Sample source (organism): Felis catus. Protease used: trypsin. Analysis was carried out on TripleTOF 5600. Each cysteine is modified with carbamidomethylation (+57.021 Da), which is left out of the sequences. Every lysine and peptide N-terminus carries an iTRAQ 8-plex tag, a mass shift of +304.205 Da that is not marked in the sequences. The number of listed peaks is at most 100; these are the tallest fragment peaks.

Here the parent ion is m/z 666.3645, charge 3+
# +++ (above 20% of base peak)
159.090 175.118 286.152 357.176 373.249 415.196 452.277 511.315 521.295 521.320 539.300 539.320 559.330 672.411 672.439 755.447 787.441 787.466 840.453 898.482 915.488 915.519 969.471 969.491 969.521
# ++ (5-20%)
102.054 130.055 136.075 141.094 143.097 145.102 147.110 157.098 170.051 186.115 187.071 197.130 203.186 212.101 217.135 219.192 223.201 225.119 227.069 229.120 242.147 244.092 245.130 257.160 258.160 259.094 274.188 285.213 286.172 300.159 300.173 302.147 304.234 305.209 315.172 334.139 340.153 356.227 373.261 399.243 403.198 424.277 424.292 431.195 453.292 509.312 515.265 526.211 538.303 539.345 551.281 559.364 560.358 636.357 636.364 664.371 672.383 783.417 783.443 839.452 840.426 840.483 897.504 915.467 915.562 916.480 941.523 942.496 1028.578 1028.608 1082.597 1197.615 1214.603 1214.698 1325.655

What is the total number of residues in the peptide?
14 residues.

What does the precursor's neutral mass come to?
1996.072 Da; that is (m/z − 1.00728) times 3.

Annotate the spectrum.
y1 175.118; y2 274.188; y3 373.261; y4 559.330; y5 672.411; y6 787.441; y7 915.519; y8 1028.578; b1 452.277; b2 539.320; b3 636.364; b4 783.443; b5 840.453; b6 969.491; b7 1082.597; b9 1325.655; y2-NH3 257.160; y3-NH3 356.227; y7-H2O 897.504; y7-NH3 898.482; y10-NH3 1197.615; b2-H2O 521.295; a1 424.292; a2 511.315; int GE 187.071; int IQ 242.147; int QD 244.092; int WV-CO 258.160; int WV 286.152; int PFG 302.147; int FGE 334.139; int IQD 357.176; int DIW 415.196; imm. E 102.054; imm. W 159.090; intact tag 305.209

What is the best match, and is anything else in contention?
FSPFGEIQDIWVVR
Estimated probability: 0.99

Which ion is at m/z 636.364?
The signal at m/z 636.364 is annotated b3: the first 3 residues (FSP), charge 1+.

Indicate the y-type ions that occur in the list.
y1, y2, y3, y4, y5, y6, y7 and y8.

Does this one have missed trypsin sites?
Zero.